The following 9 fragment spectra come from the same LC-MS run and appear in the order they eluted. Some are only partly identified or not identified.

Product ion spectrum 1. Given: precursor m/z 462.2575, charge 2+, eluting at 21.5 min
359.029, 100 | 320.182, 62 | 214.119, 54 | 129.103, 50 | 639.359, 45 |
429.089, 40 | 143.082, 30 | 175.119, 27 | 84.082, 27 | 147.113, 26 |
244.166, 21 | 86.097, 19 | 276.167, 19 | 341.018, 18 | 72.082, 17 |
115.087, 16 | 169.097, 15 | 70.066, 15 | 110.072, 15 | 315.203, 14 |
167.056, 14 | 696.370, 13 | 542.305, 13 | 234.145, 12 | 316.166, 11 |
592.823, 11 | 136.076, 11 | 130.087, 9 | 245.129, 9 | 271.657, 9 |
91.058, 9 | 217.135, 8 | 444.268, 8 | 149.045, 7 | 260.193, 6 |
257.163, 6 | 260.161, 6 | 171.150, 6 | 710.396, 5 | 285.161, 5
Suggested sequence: AAAAPPQAAR (prob. 0.85); or something else (prob. 0.15)
Fragment matches:
mz,ion
320.182,y6++
214.119,b3
639.359,y6
143.082,b2
175.119,y1
115.087,a2
70.066,imm P
542.305,y5
271.657,y5++
710.396,y7

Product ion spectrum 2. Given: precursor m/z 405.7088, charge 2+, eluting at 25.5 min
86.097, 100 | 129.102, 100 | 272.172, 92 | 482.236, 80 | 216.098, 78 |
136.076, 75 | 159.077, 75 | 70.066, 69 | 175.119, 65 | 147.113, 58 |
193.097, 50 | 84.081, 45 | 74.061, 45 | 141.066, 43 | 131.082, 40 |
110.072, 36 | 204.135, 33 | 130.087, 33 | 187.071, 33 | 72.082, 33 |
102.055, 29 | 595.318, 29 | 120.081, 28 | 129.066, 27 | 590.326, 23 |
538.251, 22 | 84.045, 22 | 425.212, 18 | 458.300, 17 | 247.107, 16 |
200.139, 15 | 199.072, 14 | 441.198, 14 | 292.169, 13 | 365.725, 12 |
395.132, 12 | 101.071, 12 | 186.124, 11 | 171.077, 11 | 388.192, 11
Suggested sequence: GYGSAISR (prob. 0.45); or something else (prob. 0.55)
Fragment matches:
mz,ion
86.097,imm L/I
216.098,int(GSA)
136.076,imm Y
175.119,y1
193.097,a2
590.326,y6

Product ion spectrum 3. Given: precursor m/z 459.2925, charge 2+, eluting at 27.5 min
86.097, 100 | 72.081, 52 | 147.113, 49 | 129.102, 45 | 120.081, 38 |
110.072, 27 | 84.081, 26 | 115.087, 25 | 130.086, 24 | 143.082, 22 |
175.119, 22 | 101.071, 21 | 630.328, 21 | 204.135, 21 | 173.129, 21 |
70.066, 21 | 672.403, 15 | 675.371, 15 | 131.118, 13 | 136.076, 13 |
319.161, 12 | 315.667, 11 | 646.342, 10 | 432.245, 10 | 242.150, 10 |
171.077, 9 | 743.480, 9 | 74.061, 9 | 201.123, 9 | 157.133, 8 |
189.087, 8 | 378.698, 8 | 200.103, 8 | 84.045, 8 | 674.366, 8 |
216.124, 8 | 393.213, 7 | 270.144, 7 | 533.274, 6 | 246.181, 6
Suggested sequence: RLTLSTVK (prob. 0.35); or something else (prob. 0.65)
Fragment matches:
mz,ion
86.097,imm L/I
72.081,imm V
147.113,y1
129.102,y1-H2O
84.081,imm K-NH3
130.086,y1-NH3
672.403,b6
743.480,y7-H2O
74.061,imm T
246.181,y2

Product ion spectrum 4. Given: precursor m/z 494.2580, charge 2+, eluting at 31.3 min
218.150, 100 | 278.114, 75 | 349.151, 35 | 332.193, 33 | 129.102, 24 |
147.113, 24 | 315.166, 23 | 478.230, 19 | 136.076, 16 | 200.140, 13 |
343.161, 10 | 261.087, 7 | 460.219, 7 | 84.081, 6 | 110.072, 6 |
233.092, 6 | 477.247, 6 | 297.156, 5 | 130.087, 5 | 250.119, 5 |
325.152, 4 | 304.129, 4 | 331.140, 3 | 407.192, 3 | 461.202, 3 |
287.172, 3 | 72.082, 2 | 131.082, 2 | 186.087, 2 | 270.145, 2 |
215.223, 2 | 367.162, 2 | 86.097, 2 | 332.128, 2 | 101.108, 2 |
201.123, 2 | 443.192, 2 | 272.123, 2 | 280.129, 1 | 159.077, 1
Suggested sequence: GVNQDVLDK (prob. 0.30); or something else (prob. 0.70)
Fragment matches:
mz,ion
129.102,a2
147.113,y1
84.081,imm K-NH3
130.087,y1-NH3
72.082,imm V
86.097,imm L/I
101.108,imm K

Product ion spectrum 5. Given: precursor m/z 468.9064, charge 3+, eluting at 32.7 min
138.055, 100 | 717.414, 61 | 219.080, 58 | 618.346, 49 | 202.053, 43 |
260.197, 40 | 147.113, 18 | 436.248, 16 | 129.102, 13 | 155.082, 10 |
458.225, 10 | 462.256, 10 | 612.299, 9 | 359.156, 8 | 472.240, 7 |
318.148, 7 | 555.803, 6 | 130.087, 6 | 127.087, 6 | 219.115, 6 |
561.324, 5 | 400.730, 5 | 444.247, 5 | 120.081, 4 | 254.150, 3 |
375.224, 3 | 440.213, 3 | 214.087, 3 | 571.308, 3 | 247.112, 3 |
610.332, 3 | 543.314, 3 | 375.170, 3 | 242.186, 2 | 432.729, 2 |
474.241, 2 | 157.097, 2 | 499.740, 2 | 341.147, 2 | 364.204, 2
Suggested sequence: no reliable match
Several fragments fit a peptide of similar m/z: AM(ox)VGVSDIK, charge 2, m/z 468.25; its peaks: y1 147.113, b2 219.080, y2 260.197, b3 318.148, b4 375.170, y3 375.224, y4 462.256, b5 474.241, y5 561.324, y6 618.346, y7 717.414

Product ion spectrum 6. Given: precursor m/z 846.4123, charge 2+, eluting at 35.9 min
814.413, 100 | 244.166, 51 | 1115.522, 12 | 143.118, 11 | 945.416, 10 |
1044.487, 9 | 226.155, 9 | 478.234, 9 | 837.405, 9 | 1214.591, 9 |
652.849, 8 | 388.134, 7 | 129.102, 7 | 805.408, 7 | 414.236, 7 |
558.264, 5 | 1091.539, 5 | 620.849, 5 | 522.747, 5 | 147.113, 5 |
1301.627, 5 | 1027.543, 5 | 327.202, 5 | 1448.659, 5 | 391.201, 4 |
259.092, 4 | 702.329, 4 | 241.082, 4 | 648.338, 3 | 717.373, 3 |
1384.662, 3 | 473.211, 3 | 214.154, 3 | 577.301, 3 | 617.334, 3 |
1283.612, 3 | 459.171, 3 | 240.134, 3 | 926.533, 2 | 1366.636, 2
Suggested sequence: unknown

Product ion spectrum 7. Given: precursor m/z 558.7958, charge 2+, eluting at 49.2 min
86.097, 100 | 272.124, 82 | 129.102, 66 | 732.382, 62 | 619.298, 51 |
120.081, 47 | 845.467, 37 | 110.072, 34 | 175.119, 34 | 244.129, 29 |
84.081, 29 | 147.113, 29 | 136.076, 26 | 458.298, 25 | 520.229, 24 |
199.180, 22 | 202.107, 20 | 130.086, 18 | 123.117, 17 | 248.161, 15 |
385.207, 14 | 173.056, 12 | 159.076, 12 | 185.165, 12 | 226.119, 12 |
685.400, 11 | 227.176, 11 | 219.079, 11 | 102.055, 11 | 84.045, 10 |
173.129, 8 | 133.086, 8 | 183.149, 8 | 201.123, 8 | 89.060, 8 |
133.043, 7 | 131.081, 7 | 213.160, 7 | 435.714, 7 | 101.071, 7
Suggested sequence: DGVIIVNC(cam)AR (prob. 0.95)
Fragment matches:
mz,ion
86.097,imm L/I
272.124,b3
732.382,y6
619.298,y5
845.467,y7
175.119,y1
244.129,a3
520.229,y4
199.180,int(II-CO)
385.207,b4
173.056,b2
185.165,int(VI-CO)
227.176,int(II)
133.043,imm C(cam)
213.160,int(VI)

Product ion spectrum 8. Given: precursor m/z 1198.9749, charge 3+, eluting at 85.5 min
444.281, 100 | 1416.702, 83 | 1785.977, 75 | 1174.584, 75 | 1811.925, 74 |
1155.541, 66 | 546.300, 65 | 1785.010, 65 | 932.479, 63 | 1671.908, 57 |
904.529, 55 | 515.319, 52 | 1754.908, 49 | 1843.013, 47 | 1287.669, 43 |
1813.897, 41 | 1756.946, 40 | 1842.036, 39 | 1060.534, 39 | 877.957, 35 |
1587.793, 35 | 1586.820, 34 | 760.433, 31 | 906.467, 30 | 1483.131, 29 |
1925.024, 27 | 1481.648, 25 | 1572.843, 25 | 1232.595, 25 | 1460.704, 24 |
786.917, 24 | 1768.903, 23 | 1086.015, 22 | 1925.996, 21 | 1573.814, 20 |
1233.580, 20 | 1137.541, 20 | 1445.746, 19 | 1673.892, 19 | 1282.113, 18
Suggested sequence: no reliable match
Several fragments fit a peptide of similar m/z: GLTYTIVRPGGLTDGAVIGPAGIELNQGDTIGGTVGR, charge 3, m/z 1199.31; its peaks: y6 546.300, y8 760.433, b8 904.529, y10 932.479, y11 1060.534, y12 1174.584, y13 1287.669, y14 1416.702, b16 1572.843, y16 1586.820, b17 1671.908, y18 1754.908, y19 1811.925

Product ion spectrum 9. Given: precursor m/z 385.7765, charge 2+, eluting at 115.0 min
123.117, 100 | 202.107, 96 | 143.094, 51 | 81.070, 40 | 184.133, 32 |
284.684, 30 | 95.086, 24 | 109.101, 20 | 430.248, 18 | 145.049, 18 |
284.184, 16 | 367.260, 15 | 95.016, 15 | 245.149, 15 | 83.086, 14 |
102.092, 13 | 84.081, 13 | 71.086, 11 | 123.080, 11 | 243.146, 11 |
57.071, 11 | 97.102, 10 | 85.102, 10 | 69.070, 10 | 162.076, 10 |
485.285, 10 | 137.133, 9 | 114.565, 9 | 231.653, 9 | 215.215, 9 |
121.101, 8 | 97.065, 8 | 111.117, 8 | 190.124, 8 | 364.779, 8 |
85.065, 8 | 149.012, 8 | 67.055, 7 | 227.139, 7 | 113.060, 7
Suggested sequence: not identified

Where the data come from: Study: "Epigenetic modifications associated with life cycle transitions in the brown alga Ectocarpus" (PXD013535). The specimen is from Ectocarpus siliculosus. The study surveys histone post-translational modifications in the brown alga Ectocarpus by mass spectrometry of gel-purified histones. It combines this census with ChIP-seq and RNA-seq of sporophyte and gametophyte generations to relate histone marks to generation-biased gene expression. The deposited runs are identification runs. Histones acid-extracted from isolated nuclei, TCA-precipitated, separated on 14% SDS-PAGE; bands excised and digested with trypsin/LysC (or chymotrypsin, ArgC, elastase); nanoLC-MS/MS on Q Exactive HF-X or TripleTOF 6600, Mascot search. Conditions of this sample: strain: Ec32; material: histones from isolated nuclei; extract: acid-extracted histones, SDS-PAGE gel band, protease digest. The enzyme used for digestion was trypsin. Peptides were fragmented with HCD and the spectra were recorded on Q Exactive HF-X.